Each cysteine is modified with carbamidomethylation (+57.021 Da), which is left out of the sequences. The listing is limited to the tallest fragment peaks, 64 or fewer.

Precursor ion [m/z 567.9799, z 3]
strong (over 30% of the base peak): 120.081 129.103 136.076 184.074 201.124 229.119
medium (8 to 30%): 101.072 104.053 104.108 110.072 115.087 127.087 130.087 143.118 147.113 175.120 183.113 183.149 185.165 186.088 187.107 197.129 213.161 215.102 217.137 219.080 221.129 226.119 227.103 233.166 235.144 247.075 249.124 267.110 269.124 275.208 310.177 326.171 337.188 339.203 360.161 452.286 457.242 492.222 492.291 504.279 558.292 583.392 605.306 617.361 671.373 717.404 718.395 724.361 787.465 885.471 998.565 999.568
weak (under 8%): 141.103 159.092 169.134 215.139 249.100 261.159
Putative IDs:
#1 EHPQILVDVLTFYK, 99%
Formula: C81H124N18O22
Monoisotopic mass: 1700.9138 Da
Protein match: Serine/threonine-protein kinase ste20 (stk-4, Q7RZD3)
Position in protein: 378-391
Order not fixed by the main ion series: E1-H2, P3-Q4, D8-V9
Interpreted peaks: 147.113 [y1] | 310.177 [y2] | 457.242 [y3] | 558.292 [y4] | 671.373 [y5] | 885.471 [y7] | 267.110 [b2] | 492.222 [b4] | 605.306 [b5] | 718.395 [b6] | 129.103 [y1-H2O] | 130.087 [y1-NH3] | 249.100 [b2-H2O] | 339.203 [int PQI] | 452.286 [int PQIL] | 101.072 [immonium Q] | 110.072 [immonium H] | 120.081 [immonium F] | 136.076 [immonium Y]

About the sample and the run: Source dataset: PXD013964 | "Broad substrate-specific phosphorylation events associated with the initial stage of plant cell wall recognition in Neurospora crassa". Sampled organism(s): Neurospora crassa. Mycelia lysed, reduced, alkylated, trypsin digested, C18 desalted; 200 µg peptides enriched for phosphopeptides by Fe3+-NTA IMAC; label-free LC-MS/MS on Q Exactive (HF) for global and phospho-proteome. Conditions of this sample: strain: FGSC 2489; genotype: wild type; medium: Vogel's salts, pre-grown on 2% sucrose; treatment: cellobiose; dose: 0.5%; time: 2 minute. Digestion of the proteins employed trypsin.